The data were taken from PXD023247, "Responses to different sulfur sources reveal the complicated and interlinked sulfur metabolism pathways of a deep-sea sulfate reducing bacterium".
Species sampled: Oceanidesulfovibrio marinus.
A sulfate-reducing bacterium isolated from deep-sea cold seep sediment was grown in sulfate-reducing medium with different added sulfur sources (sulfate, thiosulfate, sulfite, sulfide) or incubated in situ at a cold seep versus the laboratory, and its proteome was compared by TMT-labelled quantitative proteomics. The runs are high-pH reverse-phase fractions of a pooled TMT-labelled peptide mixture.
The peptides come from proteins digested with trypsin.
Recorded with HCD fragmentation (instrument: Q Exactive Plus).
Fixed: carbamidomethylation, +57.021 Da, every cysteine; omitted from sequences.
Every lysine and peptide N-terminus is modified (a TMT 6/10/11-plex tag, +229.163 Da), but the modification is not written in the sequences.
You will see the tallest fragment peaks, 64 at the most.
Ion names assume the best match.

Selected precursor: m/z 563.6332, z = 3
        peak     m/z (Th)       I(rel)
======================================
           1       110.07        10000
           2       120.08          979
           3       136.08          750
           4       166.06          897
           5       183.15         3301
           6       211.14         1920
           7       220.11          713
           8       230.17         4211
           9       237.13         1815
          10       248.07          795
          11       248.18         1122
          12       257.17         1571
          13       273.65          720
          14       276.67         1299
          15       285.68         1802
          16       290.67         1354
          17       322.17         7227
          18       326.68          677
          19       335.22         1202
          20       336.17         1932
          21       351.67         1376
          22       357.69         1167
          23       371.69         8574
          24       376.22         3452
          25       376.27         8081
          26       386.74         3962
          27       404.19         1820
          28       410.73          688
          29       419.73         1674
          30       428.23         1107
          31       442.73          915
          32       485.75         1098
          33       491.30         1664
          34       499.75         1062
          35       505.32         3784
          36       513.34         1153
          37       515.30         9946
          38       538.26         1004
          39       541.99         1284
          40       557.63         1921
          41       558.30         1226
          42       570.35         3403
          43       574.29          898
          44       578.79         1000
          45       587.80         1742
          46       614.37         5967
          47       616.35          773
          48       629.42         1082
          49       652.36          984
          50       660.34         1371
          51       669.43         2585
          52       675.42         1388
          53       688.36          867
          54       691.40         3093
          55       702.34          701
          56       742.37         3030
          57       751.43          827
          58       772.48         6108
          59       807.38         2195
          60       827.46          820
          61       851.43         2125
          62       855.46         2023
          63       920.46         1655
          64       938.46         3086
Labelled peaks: 376.27: y1 +K; 505.32: y2 +E; 691.40: y3 +W; 851.43: y4 +C; 938.46: y5 +S; 538.26: y6++ +H; 587.80: y7++ +V; 515.30: b3 +GLD; 614.37: b4 +V; 751.43: b5 +H; 376.22: b5++; 419.73: b6++ +S; 499.75: b7++ +C; 920.46: y5-H2O; 578.79: y7-H2O++; 410.73: b6-H2O++; 557.63: precursor-H2O+++; 237.13: int VH; 248.07: int SC; 110.07: immonium H; 230.17: cleaved tag
Interpretation: GLDVHSCWEK [0.99]
Elemental formula: C69[13C]8H119N17[15N]2O21S | Cleavages seen: 7 of 9 | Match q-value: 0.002 | Observed mass: 1687.878 Da | Termini: one end was not made by the enzyme | Order taken from the database: G1-D3